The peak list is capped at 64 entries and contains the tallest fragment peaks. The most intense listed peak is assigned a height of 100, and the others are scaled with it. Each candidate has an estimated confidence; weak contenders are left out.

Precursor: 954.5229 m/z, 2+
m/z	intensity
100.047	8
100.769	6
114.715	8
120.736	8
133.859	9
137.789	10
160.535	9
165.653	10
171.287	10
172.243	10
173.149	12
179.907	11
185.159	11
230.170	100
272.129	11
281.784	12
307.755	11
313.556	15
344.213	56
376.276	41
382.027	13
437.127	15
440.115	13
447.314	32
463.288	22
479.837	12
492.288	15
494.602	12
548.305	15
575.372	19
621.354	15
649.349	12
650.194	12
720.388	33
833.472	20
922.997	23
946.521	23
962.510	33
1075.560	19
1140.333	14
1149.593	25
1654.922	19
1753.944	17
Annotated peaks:
| m/z | ion |
|---|---|
| 376.28 | y(1) +K(+229.16) |
| 447.31 | y(2) +A |
| 575.37 | y(3) +Q |
| 946.52 | y(6) +WAN |
| 1075.56 | y(7) +E |
| 344.21 | b(1) +(+229.16)-N |
| 548.31 | b(3) +FG |
| 649.35 | b(4) +T |
| 720.39 | b(5) +A |
| 833.47 | b(6) +L |
| 962.51 | b(7) +E |
| 621.35 | y(9)-H2O²⁺ |
| 463.29 | a(2) |
| 230.17 | cleaved tag |
First choice: (+229.16)-NFGTALEWANQAK(+229.16)
Conf.: 0.99
Lower-ranked matches: n/a
Elemental formula: C81[13C]8H136N20[15N]2O24
Calculated monoisotopic mass: 1907.0307 Da
Mass error: +0.3 ppm
Explained intensity: 55%
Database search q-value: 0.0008
Stretches of unproven order: F2-G3, W8-N10

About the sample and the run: The sample was taken from Canis lupus familiaris. The sample: strain: MDCK-II. Protease for the digest: trypsin. MS instrument: Orbitrap Fusion Lumos.